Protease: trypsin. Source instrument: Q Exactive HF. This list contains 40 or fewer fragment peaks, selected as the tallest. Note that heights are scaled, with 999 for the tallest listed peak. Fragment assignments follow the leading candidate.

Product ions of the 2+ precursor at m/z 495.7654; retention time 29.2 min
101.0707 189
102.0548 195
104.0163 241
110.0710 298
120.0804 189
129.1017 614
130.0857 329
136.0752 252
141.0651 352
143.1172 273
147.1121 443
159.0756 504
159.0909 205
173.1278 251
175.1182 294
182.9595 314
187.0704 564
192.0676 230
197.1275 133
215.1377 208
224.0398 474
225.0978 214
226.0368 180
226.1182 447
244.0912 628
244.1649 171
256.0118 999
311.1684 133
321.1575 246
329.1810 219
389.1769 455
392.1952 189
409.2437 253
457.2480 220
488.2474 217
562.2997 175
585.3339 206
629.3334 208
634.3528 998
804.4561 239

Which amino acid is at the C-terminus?
K (lysine).

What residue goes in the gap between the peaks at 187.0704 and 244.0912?
Spacing 57.0208 -> glycine (G), residue mass 57.0215.

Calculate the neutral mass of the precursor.
First m/z − 1.00728, then × 2: 989.516 Da.

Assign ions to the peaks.
634.3528 y5, 244.0912 b3, 129.1017 y1-H2O, 187.0704 b2, 159.0756 a2, 389.1769 int(PQY), 147.1121 y1, 130.0857 y1-NH3, 409.2437 y3, 136.0752 imm(Y), 804.4561 y7, 488.2474 int(PQYV), 102.0548 imm(E), 101.0707 imm(Q)

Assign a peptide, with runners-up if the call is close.
GEGLPQYVK
Match confidence: confident, 99%

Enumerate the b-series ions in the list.
b2 and b3.

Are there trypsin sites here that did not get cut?
Count: 0.